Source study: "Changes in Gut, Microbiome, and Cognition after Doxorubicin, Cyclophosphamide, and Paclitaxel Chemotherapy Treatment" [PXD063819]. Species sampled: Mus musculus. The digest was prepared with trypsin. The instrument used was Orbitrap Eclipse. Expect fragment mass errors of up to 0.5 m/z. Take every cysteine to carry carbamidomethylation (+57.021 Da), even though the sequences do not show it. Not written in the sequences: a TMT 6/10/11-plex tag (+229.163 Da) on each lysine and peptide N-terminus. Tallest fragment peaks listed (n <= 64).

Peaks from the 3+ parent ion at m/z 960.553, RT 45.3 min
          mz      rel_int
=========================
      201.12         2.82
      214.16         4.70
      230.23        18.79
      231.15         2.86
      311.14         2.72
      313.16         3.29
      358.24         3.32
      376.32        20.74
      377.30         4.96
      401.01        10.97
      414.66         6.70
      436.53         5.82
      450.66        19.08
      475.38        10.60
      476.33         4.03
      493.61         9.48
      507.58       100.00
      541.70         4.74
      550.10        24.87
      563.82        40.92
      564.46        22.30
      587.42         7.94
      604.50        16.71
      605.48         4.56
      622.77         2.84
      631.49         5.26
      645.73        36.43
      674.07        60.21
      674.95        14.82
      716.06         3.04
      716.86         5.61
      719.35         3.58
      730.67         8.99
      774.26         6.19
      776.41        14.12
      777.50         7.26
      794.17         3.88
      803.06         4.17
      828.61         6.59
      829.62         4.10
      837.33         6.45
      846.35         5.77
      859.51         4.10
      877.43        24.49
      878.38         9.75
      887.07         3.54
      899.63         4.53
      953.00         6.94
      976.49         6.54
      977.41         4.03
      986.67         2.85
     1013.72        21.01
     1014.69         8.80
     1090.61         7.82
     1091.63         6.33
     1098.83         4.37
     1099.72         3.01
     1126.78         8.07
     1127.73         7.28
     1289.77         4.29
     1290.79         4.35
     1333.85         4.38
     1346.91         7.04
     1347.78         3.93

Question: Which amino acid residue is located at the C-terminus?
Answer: Lysine, i.e. K.

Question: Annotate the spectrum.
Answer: {"y(1) +K": 376.32, "y(2) +V": 475.38, "y(3) +E": 604.50, "y(4) +D": 719.35, "y(5) +G": 776.41, "y(7) +VT": 976.49, "y(8) +N": 1090.61, "y(11) +GSV": 1333.85, "b(4)": 828.61, "b(5) +A": 899.63, "b(5)^2": 450.66, "b(6) +N": 1013.72, "b(6)^2": 507.58, "b(7) +L": 1126.78, "b(7)^2": 563.82, "b(8) +Y": 1289.77, "b(8)^2": 645.73, "b(9) +G": 1346.91, "b(9)^2": 674.07, "b(10)^2 +I": 730.67, "y(6)-H2O": 859.51, "y(6) or y(15)^2": 877.43, "y(1) iso1": 377.30, "y(2) iso1": 476.33, "y(3) iso1": 605.48, "y(5) iso1": 777.50, "b(4) iso1": 829.62, "y(7) iso1": 977.41, "b(6) iso1": 1014.69, "y(8) iso1": 1091.63, "b(7) iso1": 1127.73, "b(8) iso1": 1290.79, "b(9) iso1": 1347.78}

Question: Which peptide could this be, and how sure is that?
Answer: KAGLANLYGISGSVNVTGDEVK (confidence 0.99)

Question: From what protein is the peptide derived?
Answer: Fructose-1,6-bisphosphatase isozyme 2 (Fbp2, P70695), residues 51 to 72.

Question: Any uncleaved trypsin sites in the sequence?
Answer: 1 missed, following K1.